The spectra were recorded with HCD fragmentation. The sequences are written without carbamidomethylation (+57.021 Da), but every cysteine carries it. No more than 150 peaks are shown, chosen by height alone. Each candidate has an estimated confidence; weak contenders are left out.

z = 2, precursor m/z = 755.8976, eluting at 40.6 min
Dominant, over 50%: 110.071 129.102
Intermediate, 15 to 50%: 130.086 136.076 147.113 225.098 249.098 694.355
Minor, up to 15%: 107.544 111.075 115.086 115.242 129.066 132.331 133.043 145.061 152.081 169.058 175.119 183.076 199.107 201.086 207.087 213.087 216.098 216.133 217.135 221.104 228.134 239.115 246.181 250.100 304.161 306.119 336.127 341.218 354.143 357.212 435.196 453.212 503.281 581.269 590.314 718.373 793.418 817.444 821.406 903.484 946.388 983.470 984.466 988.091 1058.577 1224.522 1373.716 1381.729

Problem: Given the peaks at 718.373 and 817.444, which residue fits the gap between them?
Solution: Spacing 99.071 -> valine (V), residue mass 99.068.

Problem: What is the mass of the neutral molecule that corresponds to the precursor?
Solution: The value is 1509.781 Da, the product of (m/z − 1.00728) and 2.

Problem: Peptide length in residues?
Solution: Residues: 14.

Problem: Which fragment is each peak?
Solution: 147.113 = y1 +K, 246.181 = y2 +V, 503.281 = y5 +GAE, 590.314 = y6 +S, 718.373 = y7 +Q, 817.444 = y8 +V, 1058.577 = y10 +QL, 1373.716 = y13 +SQ(+0.98)V, 225.098 = b2 +HS, 354.143 = b3 +Q(+0.98), 453.212 = b4 +V, 581.269 = b5 +Q, 694.355 = b6 +L, 793.418 = b7 +V, 129.102 = y1-H2O, 130.086 = y1-NH3, 357.212 = y3-H2O, 207.087 = b2-H2O, 336.127 = b3-H2O, 435.196 = b4-H2O, 903.484 = b8-H2O, 129.066 = int GA, 145.061 = int SG, 183.076 = int AE-H2O, 201.086 = int AE, 216.098 = int QS, 228.134 = int VQ, 341.218 = int VQL, 110.071 = Imm-H, 111.075 = Imm-H 13C

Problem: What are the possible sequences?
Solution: HSQ(+0.98)VQLVQSGAEVK
Chance of being right: 0.99